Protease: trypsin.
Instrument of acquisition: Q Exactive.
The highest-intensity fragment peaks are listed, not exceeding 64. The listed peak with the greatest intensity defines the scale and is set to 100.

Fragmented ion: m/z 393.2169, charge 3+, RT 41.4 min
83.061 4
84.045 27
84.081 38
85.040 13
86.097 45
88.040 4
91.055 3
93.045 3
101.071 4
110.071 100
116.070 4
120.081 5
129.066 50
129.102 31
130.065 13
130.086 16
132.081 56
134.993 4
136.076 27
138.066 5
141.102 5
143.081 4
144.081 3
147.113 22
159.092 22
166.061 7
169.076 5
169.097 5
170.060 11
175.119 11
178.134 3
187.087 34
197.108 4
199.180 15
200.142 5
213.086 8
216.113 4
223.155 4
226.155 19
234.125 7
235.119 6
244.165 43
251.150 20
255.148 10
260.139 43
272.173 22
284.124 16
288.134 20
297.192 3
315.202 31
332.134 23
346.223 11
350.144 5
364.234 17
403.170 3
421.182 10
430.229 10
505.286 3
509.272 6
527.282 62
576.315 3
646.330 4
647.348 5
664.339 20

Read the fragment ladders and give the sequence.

For precursor m/z 393.2169 and charge 3+: neutral mass 1176.629 Da.

y ladder from the C-terminus, baseline water + proton = 19.018:
y1 147.113: +128.095 = K
y2 244.165: +97.052 = P
y3 315.202: +71.037 = A
y4 430.229: +115.027 = D
y5 527.282: +97.053 = P
y6 664.339: +137.057 = H
Remainder from the last y ion to MH+: 513.30 = residues not identified by this step

Putting the steps together: [513.30]HPDAPK. This is not a full sequence.

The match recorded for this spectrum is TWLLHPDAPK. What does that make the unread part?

The gap of 513.30 is TWLL, calculated 513.295.
The whole peptide comes to 1176.629 Da, against 1176.629 measured.

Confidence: 99%
Fragment annotation: 110.071 is Imm-H, 527.282 is y5, 86.097 is Imm-L/I, 260.139 is a2, 244.165 is y2, 84.081 is Imm-K-NH3, 129.102 is y1-H2O, 315.202 is y3, 159.092 is Imm-W, 147.113 is y1, 664.339 is y6, 251.150 is internal-LH, 288.134 is b2, 226.155 is y2-H2O, 364.234 is internal-LLH, 130.086 is y1-NH3, 284.124 is internal-PDA, 430.229 is y4, 421.182 is internal-HPDA, 213.086 is internal-PD, 235.119 is internal-HP, 509.272 is y5-H2O, 141.102 is internal-AP-CO, 350.144 is internal-HPD, 169.097 is internal-AP, 223.155 is internal-LH-CO, 88.040 is Imm-D, 646.330 is y6-H2O, 297.192 is y3-H2O